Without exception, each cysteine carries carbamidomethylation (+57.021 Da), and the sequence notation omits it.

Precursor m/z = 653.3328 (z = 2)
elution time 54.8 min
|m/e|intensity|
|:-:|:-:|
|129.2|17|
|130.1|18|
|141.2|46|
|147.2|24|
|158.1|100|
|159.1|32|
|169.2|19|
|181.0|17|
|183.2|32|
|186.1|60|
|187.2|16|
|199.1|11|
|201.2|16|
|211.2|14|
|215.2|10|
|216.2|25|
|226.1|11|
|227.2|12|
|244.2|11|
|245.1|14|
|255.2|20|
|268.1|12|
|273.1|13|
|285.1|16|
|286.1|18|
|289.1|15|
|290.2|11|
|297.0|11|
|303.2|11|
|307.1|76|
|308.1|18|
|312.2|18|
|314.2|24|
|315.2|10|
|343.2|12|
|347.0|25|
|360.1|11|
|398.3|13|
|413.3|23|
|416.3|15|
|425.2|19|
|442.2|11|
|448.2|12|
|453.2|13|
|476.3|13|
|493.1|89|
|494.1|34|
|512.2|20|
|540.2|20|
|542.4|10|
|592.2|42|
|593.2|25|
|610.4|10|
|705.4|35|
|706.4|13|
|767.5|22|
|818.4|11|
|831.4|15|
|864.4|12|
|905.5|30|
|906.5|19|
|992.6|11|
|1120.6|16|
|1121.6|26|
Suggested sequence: NASQSLLVWCK [confident, 99%]
Modified residues: only the fixed ones; Theoretical neutral mass: 1304.6547 Da; Matched intensity: 49%; Bonds covered: 9 of 10; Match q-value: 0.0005; From protein: EH domain-binding protein 1 (EHBP1, Q8NDI1); Species: Homo sapiens; Cleavage: one end was not made by the enzyme; Stretches of unproven order: N1-A2
Explained peaks: 129.2 [y1-H2O], 130.1 [y1-NH3], 147.2 [y1], 158.1 [a2], 159.1 [imm W], 186.1 [b2], 245.1 [a3], 255.2 [b3-H2O], 273.1 [b3], 289.1 [y2-H2O], 307.1 [y2], 453.2 [y7²⁺], 493.1 [y3], 494.1 [y3 M+1], 592.2 [y4], 705.4 [y5], 706.4 [y5 M+1], 818.4 [y6], 905.5 [y7], 906.5 [y7 M+1], 1120.6 [y9]

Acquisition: Source organism: Homo sapiens. Conditions of this sample: run type: fraction series; strain: HCCLM3; material: cultured cells; health: hepatocellular carcinoma; medium: DMEM with 10% fetal bovine serum; extract: whole-cell lysate tryptic peptides, high-pH reversed-phase fractionated; fraction: 6. The protein sample was treated with trypsin for digestion. Peptides were fragmented with HCD and the spectra were recorded on Q Exactive HF. Fragments were measured at unit resolution, so match them within 0.5 m/z.